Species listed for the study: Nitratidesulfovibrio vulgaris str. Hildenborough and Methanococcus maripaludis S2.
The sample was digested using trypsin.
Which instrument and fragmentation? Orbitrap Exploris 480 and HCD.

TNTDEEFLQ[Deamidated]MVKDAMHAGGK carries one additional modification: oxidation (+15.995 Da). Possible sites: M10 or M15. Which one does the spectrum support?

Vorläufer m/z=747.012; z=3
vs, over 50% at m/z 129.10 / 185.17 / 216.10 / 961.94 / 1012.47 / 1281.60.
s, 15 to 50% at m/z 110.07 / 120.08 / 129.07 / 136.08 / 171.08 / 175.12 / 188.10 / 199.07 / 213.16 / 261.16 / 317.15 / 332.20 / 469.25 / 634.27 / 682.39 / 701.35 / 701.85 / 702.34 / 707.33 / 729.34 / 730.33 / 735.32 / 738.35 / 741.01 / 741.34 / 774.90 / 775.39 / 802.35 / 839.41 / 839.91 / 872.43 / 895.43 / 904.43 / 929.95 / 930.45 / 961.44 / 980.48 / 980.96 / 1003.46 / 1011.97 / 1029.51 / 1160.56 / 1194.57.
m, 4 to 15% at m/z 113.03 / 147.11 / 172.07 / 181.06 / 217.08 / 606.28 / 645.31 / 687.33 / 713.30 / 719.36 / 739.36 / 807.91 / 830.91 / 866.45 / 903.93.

The modification resides on M15; written in full, TNTDEEFLQ[Deamidated]MVKDAM[Oxidation]HAGGK. y8 at 802.35, y9 at 930.45 and y10 at 1029.51 can be explained by M15 but not by M10.

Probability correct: 0.90
Alternatives: TNTDEEFLQMVKDAM[Oxidation]HAGGK as its M+1 isotope - 0.05
Labelled peaks, assuming the first: 110.07 (imm H); 120.08 (imm F); 129.07 (internal-AG); 129.10 (y1-H2O); 147.11 (y1); 188.10 (a2); 199.07 (b2-NH3); 216.10 (b2); 217.08 (internal-TD); 261.16 (y3); 317.15 (b3); 332.20 (y4); 469.25 (y5); 645.31 (y12++); 687.33 (y7); 701.85 (y13++); 741.01 (parent-H2O+++); 741.34 (parent-NH3+++); 775.39 (y14++); 802.35 (y8); 807.91 (y15-CH4SO++); 830.91 (y15-H2O++); 839.91 (y15++); 872.43 (y16-CH4SO++); 895.43 (y16-H2O++); 904.43 (y16++); 929.95 (y17-CH4SO++); 930.45 (y9); 961.94 (y17++); 1003.46 (y18-H2O++); 1012.47 (y18++); 1029.51 (y10); 1160.56 (y11)